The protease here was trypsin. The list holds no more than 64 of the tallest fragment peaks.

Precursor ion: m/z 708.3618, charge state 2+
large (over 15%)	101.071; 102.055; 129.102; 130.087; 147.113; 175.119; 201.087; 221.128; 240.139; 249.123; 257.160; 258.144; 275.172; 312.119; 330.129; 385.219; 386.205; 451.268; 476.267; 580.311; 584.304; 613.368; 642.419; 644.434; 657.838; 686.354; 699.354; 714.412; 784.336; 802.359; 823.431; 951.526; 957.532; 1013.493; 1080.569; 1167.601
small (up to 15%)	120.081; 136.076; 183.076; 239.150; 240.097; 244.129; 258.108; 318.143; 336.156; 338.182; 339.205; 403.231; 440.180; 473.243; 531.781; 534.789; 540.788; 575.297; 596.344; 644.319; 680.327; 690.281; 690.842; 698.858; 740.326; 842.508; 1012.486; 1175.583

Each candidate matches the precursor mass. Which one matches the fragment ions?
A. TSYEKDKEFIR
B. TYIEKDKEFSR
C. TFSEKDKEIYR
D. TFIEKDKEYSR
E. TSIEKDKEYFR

The answer is C.

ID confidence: 99%
Peaks accounted for:
- 175.119: y1
- 338.182: y2
- 451.268: y3
- 580.311: y4
- 823.431: y6
- 951.526: y7
- 476.267: y7++
- 1080.569: y8
- 540.788: y8++
- 1167.601: y9
- 584.304: y9++
- 657.838: y10++
- 249.123: b2
- 336.156: b3
- 531.781: y8-H2O++
- 575.297: y9-H2O++
- 318.143: b3-H2O
- 221.128: a2
- 699.354: prec-H2O++
- 244.129: int KD
- 258.144: int EK
- 102.055: immonium E
- 120.081: immonium F
- 136.076: immonium Y